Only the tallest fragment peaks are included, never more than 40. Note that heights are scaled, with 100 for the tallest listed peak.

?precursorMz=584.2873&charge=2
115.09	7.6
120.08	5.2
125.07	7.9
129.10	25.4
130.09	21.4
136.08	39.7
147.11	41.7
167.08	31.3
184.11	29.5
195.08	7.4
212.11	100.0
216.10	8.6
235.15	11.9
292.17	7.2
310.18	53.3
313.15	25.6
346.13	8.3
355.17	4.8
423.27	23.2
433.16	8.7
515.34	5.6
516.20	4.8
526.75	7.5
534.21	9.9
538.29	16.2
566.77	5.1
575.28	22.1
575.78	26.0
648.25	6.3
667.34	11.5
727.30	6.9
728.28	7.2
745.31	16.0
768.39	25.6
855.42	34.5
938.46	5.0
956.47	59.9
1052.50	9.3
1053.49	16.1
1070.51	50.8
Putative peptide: PNTSTEDIYK
Est. probability: 0.99
PTMs: none
Chemical formula: C50H78N12O20
Calculated mass: 1166.5455 Da
Precursor mass error: +12.4 ppm
Taxon: Leuconostoc gelidum
Measured neutral mass: 1166.560 Da
Peak labels: 147.11 [y(1)], 310.18 [y(2)], 423.27 [y(3)], 538.29 [y(4)], 667.34 [y(5)], 768.39 [y(6)], 855.42 [y(7)], 956.47 [y(8)], 1070.51 [y(9)], 212.11 [b(2)], 313.15 [b(3)], 745.31 [b(7)], 129.10 [y(1)-H2O], 130.09 [y(1)-NH3], 292.17 [y(2)-H2O], 938.46 [y(8)-H2O], 1052.50 [y(9)-H2O], 1053.49 [y(9)-NH3], 526.75 [y(9)-H2O++], 195.08 [b(2)-NH3], 727.30 [b(7)-H2O], 728.28 [b(7)-NH3], 184.11 [a(2)], 575.28 [p-H2O++], 575.78 [p-NH3++], 216.10 [internal-NT], 346.13 [internal-TED], 433.16 [internal-STED], 136.08 [imm Y]

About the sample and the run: Recorded for this sample: material: bacterial cells; medium: meat simulation medium; time: exponential growth phase. The peptides come from proteins digested with trypsin. Fragment spectra were generated by HCD and measured on Q Exactive HF-X.